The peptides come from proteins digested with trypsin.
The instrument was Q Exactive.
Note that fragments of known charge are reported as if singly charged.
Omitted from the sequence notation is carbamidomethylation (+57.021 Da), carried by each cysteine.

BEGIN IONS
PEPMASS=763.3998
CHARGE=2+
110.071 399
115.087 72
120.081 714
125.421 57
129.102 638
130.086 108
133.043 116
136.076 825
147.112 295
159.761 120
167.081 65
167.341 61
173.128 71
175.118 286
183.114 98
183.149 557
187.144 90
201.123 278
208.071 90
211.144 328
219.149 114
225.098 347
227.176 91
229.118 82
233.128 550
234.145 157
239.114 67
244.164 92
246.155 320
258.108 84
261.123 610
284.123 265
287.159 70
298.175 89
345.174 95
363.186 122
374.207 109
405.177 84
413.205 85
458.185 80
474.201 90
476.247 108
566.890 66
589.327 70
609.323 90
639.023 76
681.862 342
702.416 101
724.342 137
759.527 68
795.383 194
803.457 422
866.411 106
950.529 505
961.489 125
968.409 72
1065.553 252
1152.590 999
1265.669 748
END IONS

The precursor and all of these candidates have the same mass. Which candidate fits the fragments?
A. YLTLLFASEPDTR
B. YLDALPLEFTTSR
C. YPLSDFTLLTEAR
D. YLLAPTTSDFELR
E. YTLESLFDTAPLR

C, i.e. YPLSDFTLLTEAR. Looking at matched b and y ions, we get 2 for A, 2 for B, 13 for C, 2 for D and 2 for E.

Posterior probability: 0.99
Annotated peaks: 120.081 [F immonium], 136.076 [Y immonium], 173.128 [internal LS-CO], 175.118 [y1], 183.114 [internal LS-H2O], 183.149 [internal PL-CO], 201.123 [internal LS], 211.144 [internal PL], 227.176 [internal LL], 233.128 [a2], 246.155 [y2], 261.123 [b2], 298.175 [internal PLS], 374.207 [b3], 413.205 [internal PLSD], 476.247 [y4], 589.327 [y5], 681.862 [y12++], 702.416 [y6], 803.457 [y7], 950.529 [y8], 1065.553 [y9], 1152.590 [y10], 1265.669 [y11]